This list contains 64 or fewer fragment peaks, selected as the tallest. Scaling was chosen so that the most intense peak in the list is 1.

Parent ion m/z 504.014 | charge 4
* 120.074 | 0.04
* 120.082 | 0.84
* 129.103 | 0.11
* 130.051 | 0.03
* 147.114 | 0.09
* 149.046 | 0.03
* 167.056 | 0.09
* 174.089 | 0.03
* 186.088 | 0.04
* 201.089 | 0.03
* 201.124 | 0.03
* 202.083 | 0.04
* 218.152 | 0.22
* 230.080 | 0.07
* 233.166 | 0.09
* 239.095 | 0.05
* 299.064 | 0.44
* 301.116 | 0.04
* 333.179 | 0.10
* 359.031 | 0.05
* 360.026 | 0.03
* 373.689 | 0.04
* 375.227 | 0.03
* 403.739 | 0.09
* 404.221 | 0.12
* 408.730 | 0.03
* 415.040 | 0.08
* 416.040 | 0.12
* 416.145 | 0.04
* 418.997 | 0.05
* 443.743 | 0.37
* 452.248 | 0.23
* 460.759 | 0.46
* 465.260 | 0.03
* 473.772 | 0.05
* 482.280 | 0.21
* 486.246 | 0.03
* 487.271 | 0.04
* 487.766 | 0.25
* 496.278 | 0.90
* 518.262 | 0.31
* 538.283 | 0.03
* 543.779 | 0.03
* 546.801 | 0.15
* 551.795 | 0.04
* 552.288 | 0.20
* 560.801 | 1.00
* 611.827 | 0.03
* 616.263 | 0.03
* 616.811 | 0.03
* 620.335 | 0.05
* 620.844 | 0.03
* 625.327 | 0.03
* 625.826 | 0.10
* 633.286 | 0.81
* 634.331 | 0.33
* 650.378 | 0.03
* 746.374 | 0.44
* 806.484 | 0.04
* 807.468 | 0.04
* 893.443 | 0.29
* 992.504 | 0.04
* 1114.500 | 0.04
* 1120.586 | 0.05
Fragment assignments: 147.114 y1, 218.152 y2, 333.179 y3, 404.221 y4, 518.262 y5, 633.286 y6, 746.374 y7, 373.689 y7^2, 893.443 y8, 650.378 b6, 375.227 b7^2, 403.739 b8^2, 460.759 b9^2, 496.278 b10^2, 1120.586 b11, 560.801 b11^2, 634.331 b12^2, 129.103 y1-H2O, 201.124 y2-NH3, 616.263 y6-NH3, 452.248 b9-NH3^2, 487.271 b10-H2O^2, 487.766 b10-NH3^2, 551.795 b11-H2O^2, 552.288 b11-NH3^2, 625.327 b12-H2O^2, 625.826 b12-NH3^2, 186.088 internal-NA, 201.089 internal-AE, 202.083 internal-DN-CO, 230.080 internal-DN, 301.116 internal-DNA, 416.145 internal-DNAD, 465.260 internal-RPPN, 120.082 Imm-F
Top candidate: KGRPPNVGNAEFLDNADAK, 0.99
Modified residues: none
Theoretical neutral mass: 2012.0076 Da
Share of listed intensity explained: 76%
Bond coverage: 13 of 18
Observed mass: 2012.027 Da

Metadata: The sample was taken from Homo sapiens. Digestion protease: trypsin. Fragmentation technique: HCD.